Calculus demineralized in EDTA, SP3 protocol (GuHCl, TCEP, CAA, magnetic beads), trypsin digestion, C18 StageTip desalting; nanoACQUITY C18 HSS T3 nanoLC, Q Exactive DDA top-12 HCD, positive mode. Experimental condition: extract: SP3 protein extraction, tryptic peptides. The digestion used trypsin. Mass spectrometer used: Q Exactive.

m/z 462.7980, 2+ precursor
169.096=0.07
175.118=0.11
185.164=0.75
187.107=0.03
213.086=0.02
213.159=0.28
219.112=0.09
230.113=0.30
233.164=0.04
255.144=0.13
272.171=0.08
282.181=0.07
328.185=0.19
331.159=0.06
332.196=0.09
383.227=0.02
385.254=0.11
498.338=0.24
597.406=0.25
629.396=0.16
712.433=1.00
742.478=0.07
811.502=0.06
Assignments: y1+ +R 175.12 | y2+ +P 272.17 | y3+ +I 385.25 | y4+ +L 498.34 | y5+ +V 597.41 | y6+ +D 712.43 | y7+ +V 811.50 | b2+ +LV 213.16 | b3+ +D 328.19 | y2-NH3+ 255.14 | a2+ 185.16
Proposed sequence: LVDVLIPR
Assignment confidence: 99%
Close rivals: none found
Calculated mass: 923.5804 Da
Precursor mass error: +1.1 ppm
Bond coverage: 7 of 7
Observed mass: 923.581 Da
Cleavage: one end was not made by the enzyme
Stretches of unproven order: none